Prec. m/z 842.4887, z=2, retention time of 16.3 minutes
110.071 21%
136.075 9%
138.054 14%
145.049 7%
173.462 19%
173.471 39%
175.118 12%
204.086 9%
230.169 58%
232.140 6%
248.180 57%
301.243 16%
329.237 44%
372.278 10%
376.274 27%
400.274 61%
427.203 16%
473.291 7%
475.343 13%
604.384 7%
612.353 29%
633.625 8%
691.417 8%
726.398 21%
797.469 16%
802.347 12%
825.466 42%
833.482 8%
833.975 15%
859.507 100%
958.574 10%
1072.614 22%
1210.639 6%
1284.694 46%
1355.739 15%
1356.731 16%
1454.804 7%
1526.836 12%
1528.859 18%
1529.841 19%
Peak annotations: 859.507 y_6, 400.274 b_2, 230.169 intact tag, 1284.694 y_10, 329.237 b_1, 825.466 b_6, 612.353 b_4, 376.274 y_1, 1072.614 y_8, 726.398 b_5, 301.243 a_1, 1356.731 y_11 M+1, 797.469 a_6, 1355.739 y_11, 833.975 parent-NH3²⁺, 475.343 y_2, 372.278 a_2, 958.574 y_7, 691.417 y_4, 833.482 parent-H2O²⁺, 604.384 y_3
Top candidate: [+229.1629]-VAPDNVPASEVK[+229.1629]
Estimated confidence: 0.99
Formula: C69[13C]8H128N16[15N]2O23
Precursor mass error: +1.2 ppm
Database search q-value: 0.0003
Precursor neutral mass: 1682.963 Da
Order taken from the database: P3-D4, P7-A8

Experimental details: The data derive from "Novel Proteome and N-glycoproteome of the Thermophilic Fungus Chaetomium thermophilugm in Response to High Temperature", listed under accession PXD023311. Sample: Thermochaetoides thermophila. Sample details: strain: CGMCC 3.17990; material: mycelium; medium: CCM medium; time: 3 days growth; temperature: 30, 50 and 55 °C mixed in one TMT set; fraction: 11. Proteins were subjected to digestion with trypsin. Spectra were acquired by HCD fragmentation; the instrument was Q Exactive Plus.